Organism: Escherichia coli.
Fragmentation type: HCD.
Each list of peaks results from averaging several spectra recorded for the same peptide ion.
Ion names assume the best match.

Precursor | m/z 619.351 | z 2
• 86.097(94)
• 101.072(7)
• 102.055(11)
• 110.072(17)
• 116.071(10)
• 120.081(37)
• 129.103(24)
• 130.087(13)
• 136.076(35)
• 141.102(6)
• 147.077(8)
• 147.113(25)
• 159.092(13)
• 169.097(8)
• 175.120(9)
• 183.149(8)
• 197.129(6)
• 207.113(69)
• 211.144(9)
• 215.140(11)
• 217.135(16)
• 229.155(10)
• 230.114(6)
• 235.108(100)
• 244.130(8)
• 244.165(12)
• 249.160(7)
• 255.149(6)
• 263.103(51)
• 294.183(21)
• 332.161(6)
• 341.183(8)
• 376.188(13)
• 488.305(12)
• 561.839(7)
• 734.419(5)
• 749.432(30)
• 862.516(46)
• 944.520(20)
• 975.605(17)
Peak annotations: 147.113 (y1); 294.183 (y2); 749.432 (y6); 862.516 (y7); 975.605 (y8); 488.305 (y8^2+); 561.839 (y9^2+); 263.103 (b2); 376.188 (b3); 944.520 (b8); 129.103 (y1-H2O); 130.087 (y1-NH3); 235.108 (a2); 86.097 (Imm-L/I); 102.055 (Imm-E); 120.081 (Imm-F)
Putative peptide: DFILGRLEFK
Reliability: high, 99%
Modified residues: none